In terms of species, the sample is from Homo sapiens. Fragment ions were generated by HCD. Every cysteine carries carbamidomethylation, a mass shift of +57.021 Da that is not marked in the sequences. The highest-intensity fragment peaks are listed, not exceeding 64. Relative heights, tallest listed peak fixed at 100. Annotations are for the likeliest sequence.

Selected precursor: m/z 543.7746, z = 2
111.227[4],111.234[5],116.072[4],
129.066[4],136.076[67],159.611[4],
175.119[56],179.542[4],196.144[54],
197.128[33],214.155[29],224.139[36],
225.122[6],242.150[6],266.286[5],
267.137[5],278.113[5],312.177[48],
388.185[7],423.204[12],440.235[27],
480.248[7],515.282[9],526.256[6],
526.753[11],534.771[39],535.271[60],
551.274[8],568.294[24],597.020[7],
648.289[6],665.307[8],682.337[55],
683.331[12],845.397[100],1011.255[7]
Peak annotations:
m/z 136.076: Y immonium
m/z 175.119: y1
m/z 214.155: a2
m/z 224.139: b2-H2O
m/z 225.122: b2-NH3
m/z 242.150: b2
m/z 278.113: internal YN
m/z 312.177: y2
m/z 388.185: b3-NH3
m/z 423.204: y6 2+
m/z 440.235: y3
m/z 534.771: p-H2O 2+
m/z 568.294: y4
m/z 665.307: y5-NH3
m/z 682.337: y5
m/z 845.397: y6
Likeliest peptide: QLYNQQHR
Match confidence: 0.99
Modified residues: none
Calculated mass: 1085.5366 Da
Share of listed intensity explained: 67%
Protein's organism: Homo sapiens
Residues the ladder does not order: Q1-L2